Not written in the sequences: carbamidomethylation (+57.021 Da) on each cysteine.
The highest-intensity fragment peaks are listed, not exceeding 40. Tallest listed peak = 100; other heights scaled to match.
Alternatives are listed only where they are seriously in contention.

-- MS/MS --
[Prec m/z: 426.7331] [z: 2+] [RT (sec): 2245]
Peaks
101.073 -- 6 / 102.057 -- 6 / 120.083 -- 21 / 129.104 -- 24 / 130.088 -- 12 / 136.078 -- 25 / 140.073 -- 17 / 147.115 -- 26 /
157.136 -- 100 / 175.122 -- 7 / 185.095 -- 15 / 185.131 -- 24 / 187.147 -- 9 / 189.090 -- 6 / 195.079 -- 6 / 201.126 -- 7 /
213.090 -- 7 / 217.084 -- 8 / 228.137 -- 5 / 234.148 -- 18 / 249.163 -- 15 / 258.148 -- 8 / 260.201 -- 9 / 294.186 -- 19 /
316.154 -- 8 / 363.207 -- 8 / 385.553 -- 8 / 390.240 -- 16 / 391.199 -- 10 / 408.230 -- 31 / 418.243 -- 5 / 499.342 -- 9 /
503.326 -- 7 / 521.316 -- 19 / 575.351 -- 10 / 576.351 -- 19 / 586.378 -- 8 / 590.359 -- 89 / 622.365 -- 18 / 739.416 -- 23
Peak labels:
102.057 → a1
120.083 → F immonium
129.104 → y1-H2O
130.088 → y1-NH3
147.115 → y1
213.090 → b2-H2O
294.186 → y2
391.199 → y3-NH3
408.230 → y3
521.316 → y4
622.365 → y5
Rank 1: ETTLNFK - 99%
Molecular formula: C38H61N9O13; Backbone bonds with an ion: 5 of 6; Species: Brochothrix thermosphacta; Order not shown by the fragments: E1-T2

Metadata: Sample conditions: material: bacterial cells; medium: meat simulation medium; time: exponential growth phase. The enzyme used for digestion was trypsin. Which instrument and fragmentation? Q Exactive HF-X and HCD.